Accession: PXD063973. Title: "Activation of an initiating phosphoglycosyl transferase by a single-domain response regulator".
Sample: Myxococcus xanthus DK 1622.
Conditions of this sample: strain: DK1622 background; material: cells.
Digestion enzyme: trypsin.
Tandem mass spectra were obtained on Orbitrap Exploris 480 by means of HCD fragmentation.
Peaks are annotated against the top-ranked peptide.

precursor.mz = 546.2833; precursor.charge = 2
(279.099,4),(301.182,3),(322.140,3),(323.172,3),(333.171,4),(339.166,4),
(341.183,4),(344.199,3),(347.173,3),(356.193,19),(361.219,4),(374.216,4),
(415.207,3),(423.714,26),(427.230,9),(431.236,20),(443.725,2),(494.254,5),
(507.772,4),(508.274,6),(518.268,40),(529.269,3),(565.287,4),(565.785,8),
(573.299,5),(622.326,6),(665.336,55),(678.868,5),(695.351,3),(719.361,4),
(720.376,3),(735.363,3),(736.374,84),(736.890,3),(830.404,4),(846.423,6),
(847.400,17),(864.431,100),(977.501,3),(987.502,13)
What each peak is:
333.17,y7++
339.17,b3-NH3+
347.17,internal QAF
356.19,b3+
374.22,y4+
423.71,y9-H2O++
427.23,b4+
431.24,y5+
518.27,y6+
665.34,y7+
736.37,y8+
847.40,y9-NH3+
864.43,y9+
Proposed peptide: NIQAFSGGAAR (confidence 99%)
Mods: none
Elemental formula: C46H74N16O15
Theoretical neutral mass: 1090.5520 Da
Error: +0.1 ppm
Share of listed intensity explained: 77%
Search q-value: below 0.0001
Protein match: Lipoprotein (MXAN_6652, Q1CXV4)
Protein positions: 113-123
Measured neutral mass: 1090.552 Da